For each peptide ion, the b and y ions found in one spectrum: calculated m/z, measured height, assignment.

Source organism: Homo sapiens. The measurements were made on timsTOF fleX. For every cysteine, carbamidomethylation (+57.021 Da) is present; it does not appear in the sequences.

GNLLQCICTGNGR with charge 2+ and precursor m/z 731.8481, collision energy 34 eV
937.398	100	y8
959.444	16	b8
1060.491	44	b9
1065.456	26	y9
1178.541	55	y10

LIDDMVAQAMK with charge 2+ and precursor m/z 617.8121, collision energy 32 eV
548.286	1	y5
588.270	3	b5
886.434	1	b8
893.422	9	y8
957.471	3	b9
1008.449	100	y9
1088.511	1	b10
1121.533	3	y10

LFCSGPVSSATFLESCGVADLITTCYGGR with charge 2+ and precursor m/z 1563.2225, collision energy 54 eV
814.351	22	y7
848.397	47	b8
927.435	82	y8
935.429	71	b9
1006.466	100	b10
1040.519	55	y9
1155.546	63	y10

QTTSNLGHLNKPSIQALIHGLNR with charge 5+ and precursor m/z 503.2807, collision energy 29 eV
746.399	18	b14++
822.494	67	y7
837.494	93	y15++
893.532	16	y8
934.534	66	y17++
952.485	72	b9
1021.590	100	y9

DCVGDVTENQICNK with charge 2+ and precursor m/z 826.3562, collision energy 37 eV
646.250	7	b6
747.298	100	b7
876.340	22	b8
905.415	22	y7
990.383	36	b9
1006.462	22	y8
1105.531	16	y9
1118.442	17	b10
1220.558	18	y10

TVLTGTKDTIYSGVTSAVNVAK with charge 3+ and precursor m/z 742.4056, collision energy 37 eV
573.324	13	b6
688.399	6	y7
877.470	12	y17++
888.515	23	y9
897.978	10	b18++
905.981	29	y18++
917.494	22	b9
945.536	100	y10
956.505	24	y19++
1004.534	20	b20++
1013.047	25	y20++
1030.578	64	b10
1032.568	25	y11
1062.581	2	y21++
1193.641	12	b11
1195.632	13	y12
1337.695	12	b13

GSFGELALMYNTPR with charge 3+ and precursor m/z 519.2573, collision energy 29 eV
706.356	100	y12++
781.366	20	y6
894.450	78	y7
906.439	71	b9
965.487	73	y8